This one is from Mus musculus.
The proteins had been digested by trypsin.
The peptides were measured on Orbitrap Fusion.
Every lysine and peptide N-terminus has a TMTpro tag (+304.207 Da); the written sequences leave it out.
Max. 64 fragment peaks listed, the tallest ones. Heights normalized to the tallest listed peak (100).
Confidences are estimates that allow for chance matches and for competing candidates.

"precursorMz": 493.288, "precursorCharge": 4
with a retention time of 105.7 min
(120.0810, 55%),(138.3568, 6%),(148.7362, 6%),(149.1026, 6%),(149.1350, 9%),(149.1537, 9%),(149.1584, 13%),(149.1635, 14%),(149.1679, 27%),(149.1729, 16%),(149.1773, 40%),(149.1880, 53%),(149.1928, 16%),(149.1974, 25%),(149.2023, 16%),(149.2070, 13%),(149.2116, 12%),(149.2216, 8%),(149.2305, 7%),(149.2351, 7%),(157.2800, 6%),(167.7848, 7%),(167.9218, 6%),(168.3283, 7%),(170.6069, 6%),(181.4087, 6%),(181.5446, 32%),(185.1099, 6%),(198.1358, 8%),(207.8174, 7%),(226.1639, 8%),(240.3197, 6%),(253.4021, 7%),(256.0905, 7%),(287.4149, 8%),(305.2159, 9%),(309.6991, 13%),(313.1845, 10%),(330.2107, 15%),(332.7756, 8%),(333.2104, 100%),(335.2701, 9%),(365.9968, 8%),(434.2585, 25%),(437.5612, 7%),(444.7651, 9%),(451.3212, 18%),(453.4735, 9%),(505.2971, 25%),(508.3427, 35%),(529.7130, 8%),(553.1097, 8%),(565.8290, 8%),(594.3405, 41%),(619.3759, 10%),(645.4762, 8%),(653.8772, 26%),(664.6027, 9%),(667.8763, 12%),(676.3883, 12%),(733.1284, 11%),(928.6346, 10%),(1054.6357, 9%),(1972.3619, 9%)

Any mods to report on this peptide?
None.

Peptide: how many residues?
The peptide is 13 residues long.

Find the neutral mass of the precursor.
Mass (neutral) 1969.123 Da, computed as (m/z − 1.00728) × 4.

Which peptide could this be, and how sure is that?
EALGGRELGFQGK (99%)

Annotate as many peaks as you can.
y1: 451.3212
y1 2+: 226.1639
y2: 508.3427
b1: 434.2585
b2: 505.2971
b6 2+: 444.7651
b8 2+: 565.8290
b9 2+: 594.3405
b10 2+: 667.8763
y3-NH3: 619.3759
immonium F: 120.0810
cleaved tag: 305.2159

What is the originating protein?
Microtubule-associated protein 1A (Map1a, Q9QYR6), residues 696 to 708.

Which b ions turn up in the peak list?
b1, b2, b6, b8, b9 and b10.

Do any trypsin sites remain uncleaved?
Count: 1. Location: after R6.

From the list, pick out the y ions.
y1 and y2.